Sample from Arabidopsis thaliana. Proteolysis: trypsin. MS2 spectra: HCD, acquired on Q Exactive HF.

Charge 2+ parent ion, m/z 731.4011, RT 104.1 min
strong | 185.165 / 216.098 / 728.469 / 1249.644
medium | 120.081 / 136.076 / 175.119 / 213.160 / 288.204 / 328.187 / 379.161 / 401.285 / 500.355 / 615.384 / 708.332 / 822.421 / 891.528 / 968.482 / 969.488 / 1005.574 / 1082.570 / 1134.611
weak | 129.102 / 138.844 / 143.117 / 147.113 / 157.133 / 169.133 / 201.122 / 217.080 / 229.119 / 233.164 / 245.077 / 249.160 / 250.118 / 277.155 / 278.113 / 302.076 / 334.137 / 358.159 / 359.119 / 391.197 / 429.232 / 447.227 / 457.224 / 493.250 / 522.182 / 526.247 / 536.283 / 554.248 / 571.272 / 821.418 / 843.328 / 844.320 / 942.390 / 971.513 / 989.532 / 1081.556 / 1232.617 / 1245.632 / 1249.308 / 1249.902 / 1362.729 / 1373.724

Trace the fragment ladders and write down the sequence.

Precursor m/z 731.4011 at 2+ works out to 1460.788 Da neutral mass.

Start at 19.018 (water plus a proton) and follow the y series from the C-terminus:
y1 175.119: +156.101 = R
y2 288.204: +113.085 = L/I
y3 401.285: +113.081 = L/I
y4 500.355: +99.070 = V
y5 615.384: +115.029 = D
y6 728.469: +113.085 = L/I
y7 891.528: +163.059 = Y
y8 1005.574: +114.046 = N
y9 1134.611: +129.037 = E
y10 1249.644: +115.033 = D
y11 1362.729: +113.085 = L/I
Subtracting the last y ion from MH+: 99.07 = V

The b ions, taken from the N-terminus, build up from a proton (1.007):
b2 213.160: +212.153 = a mass that would fit L/I + V
b3 328.187: +115.027 = D
b4 457.224: +129.037 = E
b5 571.272: +114.048 = N

The assignment is VIDENYLDVILR, and calculation gives its mass as 1460.787 Da. The steps do not tell L from I, so the letters chosen there are not shown by the ladders.

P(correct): 99%
Fragment annotation: 185.165 (a2), 1249.644 (y10), 728.469 (y6), 213.160 (b2), 1005.574 (y8), 891.528 (y7), 615.384 (y5), 175.119 (y1), 500.355 (y4), 328.187 (b3), 1134.611 (y9), 401.285 (y3), 136.076 (immonium Y), 288.204 (y2), 245.077 (int. DE), 359.119 (int. DEN), 1232.617 (y10-NH3), 229.119 (int. ID), 522.182 (int. DENY), 278.113 (int. NY), 277.155 (int. YL), 217.080 (int. DE-CO), 358.159 (int. IDE), 1362.729 (y11), 554.248 (b5-NH3), 201.122 (int. ID-CO), 249.160 (int. YL-CO), 250.118 (int. NY-CO), 429.232 (a4), 457.224 (b4), 571.272 (b5), 391.197 (int. NYL)